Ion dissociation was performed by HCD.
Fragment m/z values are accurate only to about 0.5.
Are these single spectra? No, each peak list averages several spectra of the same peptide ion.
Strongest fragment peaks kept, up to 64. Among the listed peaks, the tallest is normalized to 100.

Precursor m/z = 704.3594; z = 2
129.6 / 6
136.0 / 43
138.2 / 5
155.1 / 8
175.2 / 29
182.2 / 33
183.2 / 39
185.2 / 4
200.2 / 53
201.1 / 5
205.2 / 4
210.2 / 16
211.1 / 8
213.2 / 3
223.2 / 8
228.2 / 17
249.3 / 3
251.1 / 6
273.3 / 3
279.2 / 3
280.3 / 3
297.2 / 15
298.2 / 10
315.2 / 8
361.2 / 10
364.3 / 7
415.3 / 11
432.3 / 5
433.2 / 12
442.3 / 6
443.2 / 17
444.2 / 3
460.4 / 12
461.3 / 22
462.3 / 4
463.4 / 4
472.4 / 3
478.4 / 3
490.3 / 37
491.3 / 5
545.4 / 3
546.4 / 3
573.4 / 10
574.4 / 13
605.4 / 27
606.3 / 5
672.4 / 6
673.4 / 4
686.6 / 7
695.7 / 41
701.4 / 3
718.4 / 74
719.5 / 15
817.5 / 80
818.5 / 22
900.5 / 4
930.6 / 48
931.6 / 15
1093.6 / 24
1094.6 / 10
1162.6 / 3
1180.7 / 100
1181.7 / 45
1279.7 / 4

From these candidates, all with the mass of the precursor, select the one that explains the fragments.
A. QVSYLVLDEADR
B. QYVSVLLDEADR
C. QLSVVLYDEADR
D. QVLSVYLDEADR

Answer: A (QVSYLVLDEADR). Count of matched b and y ions: 13 for A, 8 for B, 5 for C and 8 for D.

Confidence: confident, 99%
Marked peaks:
175.2 → y1+
361.2 → y3+
490.3 → y4+
605.4 → y5+
718.4 → y6+
817.5 → y7+
930.6 → y8+
1093.6 → y9+
1180.7 → y10+
1279.7 → y11+
228.2 → b2+
315.2 → b3+
478.4 → b4+
273.3 → y2-NH3+
472.4 → y4-H2O+
701.4 → y6-NH3+
1162.6 → y10-H2O+
210.2 → b2-H2O+
297.2 → b3-H2O+
460.4 → b4-H2O+
461.3 → b4-NH3+
573.4 → b5-H2O+
574.4 → b5-NH3+
672.4 → b6-H2O+
900.5 → b8-H2O+
200.2 → a2+
695.7 → p-H2O++
136.0 → imm Y
462.3 → b4-NH3+ isotope
491.3 → y4+ isotope
606.3 → y5+ isotope
719.5 → y6+ isotope
818.5 → y7+ isotope
931.6 → y8+ isotope
1094.6 → y9+ isotope
1181.7 → y10+ isotope